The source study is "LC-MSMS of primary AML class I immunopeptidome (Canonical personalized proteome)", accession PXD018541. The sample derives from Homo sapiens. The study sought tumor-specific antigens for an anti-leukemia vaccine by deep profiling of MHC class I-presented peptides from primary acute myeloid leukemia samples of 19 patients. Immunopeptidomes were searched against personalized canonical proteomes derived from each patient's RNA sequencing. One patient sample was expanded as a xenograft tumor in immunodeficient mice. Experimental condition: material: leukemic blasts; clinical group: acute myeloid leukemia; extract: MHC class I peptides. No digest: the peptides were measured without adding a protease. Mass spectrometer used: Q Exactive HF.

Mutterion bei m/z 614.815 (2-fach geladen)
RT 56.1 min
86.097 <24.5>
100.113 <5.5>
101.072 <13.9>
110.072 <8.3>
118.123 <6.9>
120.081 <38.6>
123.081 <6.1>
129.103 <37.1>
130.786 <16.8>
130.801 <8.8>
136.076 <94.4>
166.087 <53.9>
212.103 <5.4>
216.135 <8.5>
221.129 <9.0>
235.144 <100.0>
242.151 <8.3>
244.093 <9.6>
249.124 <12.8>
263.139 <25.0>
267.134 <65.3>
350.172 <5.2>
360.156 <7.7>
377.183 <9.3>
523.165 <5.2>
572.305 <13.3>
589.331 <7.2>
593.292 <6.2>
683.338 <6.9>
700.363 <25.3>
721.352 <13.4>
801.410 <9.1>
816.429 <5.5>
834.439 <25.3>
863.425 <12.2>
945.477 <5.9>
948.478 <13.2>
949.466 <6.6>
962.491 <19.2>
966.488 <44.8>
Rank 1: VYSKDQLQTF
Estimated probability: 99%
Modifications: none
Chemical formula: C56H85N13O18
Order not fixed by the main ion series: V1-Y2, K4-D5
Fragment assignments: a2 235.144, immonium Y 136.076, y2 267.134, y1 166.087, y8 966.488, immonium F 120.081, b7 834.439, b2 263.139, immonium L/I 86.097, b8 962.491, immonium Q 101.072, b6 721.352, y8-18 948.478, y2-18 249.124, int. DQ 244.093, y3-18 377.183, int. SK 216.135, int. QL 242.151, y8-17 949.466, b5 593.292, b8-17 945.477, b7-18 816.429, b3 350.172